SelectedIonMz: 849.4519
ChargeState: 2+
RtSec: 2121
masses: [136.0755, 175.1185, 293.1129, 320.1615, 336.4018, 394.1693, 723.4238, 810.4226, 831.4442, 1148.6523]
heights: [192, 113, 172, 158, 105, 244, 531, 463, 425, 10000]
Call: GVYETPGGTILQVAHR (prob. 0.90)
Molecular formula: C75H120N22O23
Error: -0.2 ppm
Backbone bonds with an ion: 4 of 15
Order not shown by the fragments: G1-Y3, E4-T5, P6-I10, L11-H15
Assignments: 136.0755 (imm. Y) | 175.1185 (y1) | 293.1129 (YE internal) | 320.1615 (b3) | 723.4238 (y6) | 1148.6523 (y11)

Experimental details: The sample originates from Chlamydomonas reinhardtii. Recorded for this sample: material: cells, membrane-enriched pellet; treatment: control (UV-B blocked); time: 16 h; medium: High Salt Medium. Enzyme: trypsin. Spectra from Q Exactive HF.